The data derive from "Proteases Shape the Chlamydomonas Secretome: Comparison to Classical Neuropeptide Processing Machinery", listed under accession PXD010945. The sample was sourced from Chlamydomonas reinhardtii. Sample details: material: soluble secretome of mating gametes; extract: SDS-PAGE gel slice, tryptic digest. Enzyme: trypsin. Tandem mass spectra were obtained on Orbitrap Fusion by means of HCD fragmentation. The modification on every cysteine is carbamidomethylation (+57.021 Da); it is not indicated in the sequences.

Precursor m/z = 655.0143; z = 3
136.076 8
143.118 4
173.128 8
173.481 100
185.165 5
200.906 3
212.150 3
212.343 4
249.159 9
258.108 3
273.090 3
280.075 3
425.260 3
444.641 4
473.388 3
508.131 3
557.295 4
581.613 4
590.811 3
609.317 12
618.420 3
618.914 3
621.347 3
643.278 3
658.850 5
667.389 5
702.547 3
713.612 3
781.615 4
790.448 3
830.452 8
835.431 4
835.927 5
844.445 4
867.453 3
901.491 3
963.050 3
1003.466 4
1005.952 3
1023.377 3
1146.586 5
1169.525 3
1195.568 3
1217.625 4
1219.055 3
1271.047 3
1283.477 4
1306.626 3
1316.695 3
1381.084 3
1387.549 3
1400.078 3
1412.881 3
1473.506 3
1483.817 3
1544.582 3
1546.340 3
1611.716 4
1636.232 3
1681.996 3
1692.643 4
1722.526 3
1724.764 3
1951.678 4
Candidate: LYQELVAGSTAYLEHLR
Assignment confidence: fairly confident
Intensity explained: 21%; Backbone bonds with an ion: 7 of 16; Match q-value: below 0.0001; Observed mass: 1962.021 Da; Residues the ladder does not order: L1-L5, G8-T10, L13-E14, H15-R17
Matched peaks: y3 (425.26), y5 (667.39), y6 (830.45), y7 (901.49), y10 (1146.59), y11 (1217.63), y11^2+ (609.32), y12 (1316.70), y12^2+ (658.85), y15-NH3^2+ (835.43), a2 (249.16), immonium Y (136.08), y15-NH3^2+ iso1 (835.93)